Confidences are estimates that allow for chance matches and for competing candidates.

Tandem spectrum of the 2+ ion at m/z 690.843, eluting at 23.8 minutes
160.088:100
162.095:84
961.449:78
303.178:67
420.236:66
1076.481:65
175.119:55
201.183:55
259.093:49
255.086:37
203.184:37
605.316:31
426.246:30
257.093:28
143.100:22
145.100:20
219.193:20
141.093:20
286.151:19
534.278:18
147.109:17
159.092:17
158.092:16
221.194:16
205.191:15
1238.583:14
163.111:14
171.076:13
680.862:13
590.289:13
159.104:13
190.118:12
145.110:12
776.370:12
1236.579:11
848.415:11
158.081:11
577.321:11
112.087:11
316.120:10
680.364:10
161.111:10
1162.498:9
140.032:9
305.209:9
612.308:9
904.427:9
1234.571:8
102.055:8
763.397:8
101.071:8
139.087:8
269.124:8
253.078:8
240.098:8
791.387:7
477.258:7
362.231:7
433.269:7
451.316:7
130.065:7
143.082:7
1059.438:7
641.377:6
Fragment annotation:
mz,ion
101.07,imm Q
102.06,imm E
112.09,imm R-NH3
158.09,y1-NH3
159.09,imm W
175.12,y1
286.15,y2-NH3
303.18,y2
305.21,tag ion
420.24,b1
477.26,b2
534.28,b3
577.32,a4
590.29,y5
605.32,b4
763.40,a5
776.37,y6
791.39,b5
848.42,b6
904.43,y8
961.45,y9
Top candidate: [+304.2054]-DGGAWGTEQR
Posterior probability: 99%
Modifications: an iTRAQ 8-plex tag on the N-terminus; Formula: C51[13C]7H89N18[15N]O20; Calculated monoisotopic mass: 1379.6736 Da; Backbone bonds with an ion: 8 of 9; Species: Homo sapiens

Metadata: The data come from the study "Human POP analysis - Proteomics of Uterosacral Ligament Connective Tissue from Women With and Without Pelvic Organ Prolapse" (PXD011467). The biological source of the sample is Homo sapiens. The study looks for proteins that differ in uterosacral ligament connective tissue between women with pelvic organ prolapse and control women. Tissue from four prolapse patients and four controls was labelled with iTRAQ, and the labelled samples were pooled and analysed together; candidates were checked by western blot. Proteins were digested with trypsin. Note that the instrument was Q Exactive.